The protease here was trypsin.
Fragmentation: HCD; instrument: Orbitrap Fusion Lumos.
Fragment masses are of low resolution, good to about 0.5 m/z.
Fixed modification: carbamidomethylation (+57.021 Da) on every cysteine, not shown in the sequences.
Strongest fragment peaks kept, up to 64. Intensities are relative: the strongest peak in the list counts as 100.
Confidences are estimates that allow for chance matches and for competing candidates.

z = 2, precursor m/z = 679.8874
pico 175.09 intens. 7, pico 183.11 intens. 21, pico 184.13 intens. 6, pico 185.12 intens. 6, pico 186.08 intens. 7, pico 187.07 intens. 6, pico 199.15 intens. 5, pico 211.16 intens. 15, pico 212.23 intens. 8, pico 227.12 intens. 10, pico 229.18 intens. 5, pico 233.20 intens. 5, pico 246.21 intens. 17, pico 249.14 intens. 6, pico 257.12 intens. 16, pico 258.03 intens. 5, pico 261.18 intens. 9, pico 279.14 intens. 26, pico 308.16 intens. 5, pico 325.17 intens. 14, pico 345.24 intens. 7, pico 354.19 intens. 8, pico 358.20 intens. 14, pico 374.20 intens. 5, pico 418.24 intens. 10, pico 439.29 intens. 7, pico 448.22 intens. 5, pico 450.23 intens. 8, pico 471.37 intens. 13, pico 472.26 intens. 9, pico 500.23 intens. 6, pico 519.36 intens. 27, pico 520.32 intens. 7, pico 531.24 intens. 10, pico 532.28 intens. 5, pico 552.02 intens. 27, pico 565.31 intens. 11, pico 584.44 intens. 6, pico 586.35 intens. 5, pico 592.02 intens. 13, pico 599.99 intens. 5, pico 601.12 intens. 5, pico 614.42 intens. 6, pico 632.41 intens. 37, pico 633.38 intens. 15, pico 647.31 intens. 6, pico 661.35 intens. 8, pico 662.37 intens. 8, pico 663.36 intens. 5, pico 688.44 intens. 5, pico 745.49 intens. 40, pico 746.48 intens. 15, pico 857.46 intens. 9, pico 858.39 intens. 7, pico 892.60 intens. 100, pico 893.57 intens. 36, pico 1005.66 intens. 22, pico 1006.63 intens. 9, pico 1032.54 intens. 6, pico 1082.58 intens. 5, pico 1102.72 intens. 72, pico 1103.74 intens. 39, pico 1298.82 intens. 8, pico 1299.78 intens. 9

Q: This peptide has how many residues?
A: Its length is 13 residues.

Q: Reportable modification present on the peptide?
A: No, nothing to report.

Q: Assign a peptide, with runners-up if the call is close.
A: AANPIFIITGDVK [99%]

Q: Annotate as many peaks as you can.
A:
y2	246.21
b3	257.12
b4	354.19
y4	418.24
a5	439.29
b5-17	450.23
y5	519.36
y5+i	520.32
y10^2	552.02
a6	586.35
y6	632.41
y6+i	633.38
y7	745.49
y7+i	746.48
y8	892.60
y8+i	893.57
y9	1005.66
y9+i	1006.63
y10	1102.72
y10+i	1103.74

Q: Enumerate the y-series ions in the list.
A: y2, y4, y5, y6, y7, y8, y9 and y10.

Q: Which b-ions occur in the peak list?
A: b3 and b4.

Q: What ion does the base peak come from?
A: The identity of the m/z 892.60 peak is y8: the last 8 residues (FIITGDVK), charge 1+.

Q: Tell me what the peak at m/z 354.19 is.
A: m/z 354.19, ion b4, the first 4 residues (AANP), charge 1+.